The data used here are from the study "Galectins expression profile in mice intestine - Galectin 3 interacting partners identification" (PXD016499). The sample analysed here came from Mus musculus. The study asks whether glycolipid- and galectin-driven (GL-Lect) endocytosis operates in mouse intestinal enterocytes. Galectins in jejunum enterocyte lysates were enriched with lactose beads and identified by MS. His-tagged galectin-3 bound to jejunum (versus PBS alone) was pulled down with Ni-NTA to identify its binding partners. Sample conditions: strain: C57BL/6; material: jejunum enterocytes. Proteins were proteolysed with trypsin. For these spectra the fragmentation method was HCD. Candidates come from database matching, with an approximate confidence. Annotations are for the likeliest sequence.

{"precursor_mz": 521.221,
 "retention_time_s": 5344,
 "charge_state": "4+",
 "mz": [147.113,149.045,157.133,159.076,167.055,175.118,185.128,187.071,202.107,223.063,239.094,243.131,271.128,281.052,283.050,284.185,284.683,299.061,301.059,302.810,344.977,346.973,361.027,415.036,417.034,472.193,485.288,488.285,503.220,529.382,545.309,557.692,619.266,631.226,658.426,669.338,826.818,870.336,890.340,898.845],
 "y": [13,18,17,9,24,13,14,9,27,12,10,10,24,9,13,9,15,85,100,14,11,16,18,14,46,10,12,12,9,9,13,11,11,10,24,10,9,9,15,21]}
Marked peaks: 147.113 (y1 +K), 488.285 (y4 +PPF), 545.309 (y5 +G), 826.818 (y14^2), 870.336 (y15^2 +S), 898.845 (y16^2 +G), 185.128 (b2 +LA), 890.340 (y16-17^2), 157.133 (a2)
Candidate: LATGSDDNC[Carbamidomethyl]AAFFEGPPFK, carrying a calcium ion in place of two protons (+37.947 Da) at an undetermined site
Confidence: 0.40
Also possible: something else - 0.60
Observed mass: 2080.855 Da